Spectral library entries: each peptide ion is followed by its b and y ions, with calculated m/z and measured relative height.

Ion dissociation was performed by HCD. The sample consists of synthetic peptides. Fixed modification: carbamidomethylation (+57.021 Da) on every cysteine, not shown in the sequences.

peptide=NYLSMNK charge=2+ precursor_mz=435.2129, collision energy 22
147.1128	3	y1
261.1557	6	y2
278.1135	26	b2
296.6598	1	y5 2+
378.1915	6	y6 2+
391.1976	13	b3
392.1962	7	y3
479.2282	55	y4
592.3123	100	y5
755.3756	10	y6

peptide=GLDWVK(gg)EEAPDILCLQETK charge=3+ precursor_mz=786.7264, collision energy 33
147.1128	13	y1
171.1128	29	b2
248.1605	23	y2
286.1397	32	b3
377.2031	14	y3
389.6918	3	y6 2+
446.2339	4	y7 2+
472.2191	19	b4
505.2617	28	y4
536.2589	4	b8 2+
571.2875	21	b5
608.8157	41	y10 2+
618.3457	35	y5
778.3763	100	y6
813.4254	10	b6
891.4604	82	y7
894.4459	13	y14 2+
942.4680	6	b7
943.9800	4	y15 2+
1004.5445	31	y8
1071.5105	6	b8
1119.5714	26	y9
1142.5476	14	b9
1216.6241	73	y10
1287.6613	17	y11
1354.6273	6	b11
1416.7039	13	y12
1545.7465	12	y13

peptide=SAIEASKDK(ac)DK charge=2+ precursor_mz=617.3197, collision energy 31
147.1128	12	y1
159.0764	24	b2
262.1397	8	y2
272.1605	35	b3
381.7032	1	y6 2+
401.2031	17	b4
417.2218	12	y7 2+
432.2453	19	y3
472.2402	6	b5
481.7431	36	y8 2+
538.2852	100	y9 2+
547.2722	23	y4
559.2722	2	b6
573.8037	18	y10 2+
675.3672	16	y5
762.3992	58	y6
802.3941	8	b8
833.4363	87	y7
962.4789	92	y8
972.4996	4	b9
1075.5630	19	y9
1087.5266	10	b10

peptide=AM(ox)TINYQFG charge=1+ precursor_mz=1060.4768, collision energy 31
219.0798	88	b2
320.1275	100	b3
351.1663	13	y3
433.2115	21	b4
547.2545	20	b5
710.3178	34	b6

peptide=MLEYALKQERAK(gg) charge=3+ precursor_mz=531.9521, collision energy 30
245.1318	19	b2
261.1557	3	y1
332.1928	2	y2
374.1744	4	b3
437.2487	7	y6 2+
488.2939	4	y3
493.7907	8	y7 2+
529.3093	13	y8 2+
608.2748	1	b5
610.8409	36	y9 2+
617.3365	8	y4
667.3503	6	b11 2+
675.3622	100	y10 2+
731.9042	75	y11 2+
745.3951	22	y5
873.4901	14	y6
986.5742	6	y7
1057.6113	3	y8

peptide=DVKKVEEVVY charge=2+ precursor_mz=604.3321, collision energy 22
182.0812	13	y1
215.1026	11	b2
281.1496	21	y2
464.2609	20	b8 2+
471.2926	1	b4
497.2844	5	y8 2+
509.2606	1	y4
513.7951	100	b9 2+
546.8186	13	y9 2+
570.3610	3	b5
699.4036	3	b6
828.4462	4	b7
865.4666	2	y7
927.5146	23	b8
1026.5830	8	b9

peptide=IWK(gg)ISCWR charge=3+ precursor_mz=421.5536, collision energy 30
175.1190	14	y1
261.1181	2	y3 2+
271.6579	3	b3 2+
300.1707	11	b2
304.6341	1	y4 2+
361.1983	18	y2
482.2451	12	y6 2+
521.2289	28	y3
542.3085	11	b3
575.2847	11	y7 2+
608.2609	100	y4
721.3450	68	y5
963.4829	7	y6

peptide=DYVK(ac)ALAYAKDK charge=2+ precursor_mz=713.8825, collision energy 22
147.1128	7	y1
262.1397	19	y2
279.0975	47	b2
378.1660	31	b3
390.2347	17	y3
461.2718	19	y4
525.3031	40	y9 2+
548.2715	26	b4
574.8373	100	y10 2+
619.3086	35	b5
624.3351	27	y5
656.3690	46	y11 2+
695.3723	40	y6
732.3926	22	b6
803.4298	16	b7
808.4564	48	y7
879.4935	86	y8
966.4931	11	b8
1037.5303	12	b9
1049.5990	64	y9
1148.6674	17	y10
1280.6521	17	b11

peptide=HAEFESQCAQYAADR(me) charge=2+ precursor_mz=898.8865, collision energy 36
189.1346	46	y1
209.1033	100	b2
304.1616	4	y2
338.1459	28	b3
446.2358	11	y4
485.2143	10	b4
609.2991	14	y5
614.2569	14	b5
737.3577	4	y6
808.3948	17	y7
968.4254	27	y8
1096.4840	10	y9
1183.5160	38	y10
1188.4739	4	b10
1312.5586	24	y11
1459.6271	27	y12
1588.6697	30	y13
1659.7068	18	y14

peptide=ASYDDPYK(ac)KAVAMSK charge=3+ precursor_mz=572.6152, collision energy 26
147.1128	3	y1
159.0764	15	b2
234.1448	5	y2
365.1853	3	y3
367.7151	2	y7 2+
436.2224	6	y4
437.1667	2	b4
452.7679	1	y8 2+
534.2995	2	y9 2+
535.2908	3	y5
552.1936	2	b5
582.8259	65	y10 2+
606.3279	5	y6
640.3394	36	y11 2+
697.8528	70	y12 2+
734.4229	4	y7
779.3845	100	y13 2+
822.9005	40	y14 2+
904.5284	2	y8
1164.6445	2	y10